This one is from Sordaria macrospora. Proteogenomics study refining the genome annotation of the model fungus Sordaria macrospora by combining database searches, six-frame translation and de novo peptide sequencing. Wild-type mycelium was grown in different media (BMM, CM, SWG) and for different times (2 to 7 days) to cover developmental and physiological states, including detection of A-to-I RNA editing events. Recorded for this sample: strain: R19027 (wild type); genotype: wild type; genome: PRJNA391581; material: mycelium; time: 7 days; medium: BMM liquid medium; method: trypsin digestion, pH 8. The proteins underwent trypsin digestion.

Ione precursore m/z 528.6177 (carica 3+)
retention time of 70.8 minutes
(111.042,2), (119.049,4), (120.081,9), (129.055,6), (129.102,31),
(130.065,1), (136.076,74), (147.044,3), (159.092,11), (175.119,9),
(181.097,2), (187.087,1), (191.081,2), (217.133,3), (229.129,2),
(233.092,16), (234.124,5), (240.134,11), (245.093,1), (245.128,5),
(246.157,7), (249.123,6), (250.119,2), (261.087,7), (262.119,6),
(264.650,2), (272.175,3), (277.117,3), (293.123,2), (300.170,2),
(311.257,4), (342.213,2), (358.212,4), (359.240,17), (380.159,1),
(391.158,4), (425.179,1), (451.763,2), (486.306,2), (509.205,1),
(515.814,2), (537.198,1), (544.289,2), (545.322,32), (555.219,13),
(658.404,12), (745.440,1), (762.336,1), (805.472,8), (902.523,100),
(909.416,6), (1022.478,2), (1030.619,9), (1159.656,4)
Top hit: YNFEKPFLWLAR (near certain)
Elemental formula: C79H110N18O17
Theoretical neutral mass: 1582.8296 Da
Mass error: +1.0 ppm
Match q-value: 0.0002
Measured neutral mass: 1582.831 Da
Specificity: one end was not made by the enzyme
Residues the ladder does not order: Y1-F3
Matched peaks:
902.523: y(7)+
136.076: imm(Y)
545.322: y(4)+
359.240: y(3)+
658.404: y(5)+
159.092: imm(W)
1030.619: y(8)+
175.119: y(1)+
120.081: imm(F)
805.472: y(6)+
261.087: b(2)-NH3+
246.157: y(2)+
909.416: b(7)-NH3+
262.119: int NF
249.123: int FE-CO
234.124: int NF-CO
245.128: int PF
1159.656: y(9)+
358.212: int PFL
391.158: int NFE
217.133: int PF-CO
272.175: int LW-CO
277.117: int FE
264.650: y(4)-NH3++
229.129: y(2)-NH3+
515.814: y(8)++
250.119: a(2)+
300.170: int LW
342.213: y(3)-NH3+
486.306: int KPFL
544.289: int PFLW
451.763: y(7)++
425.179: b(3)+
537.198: b(4)-NH3+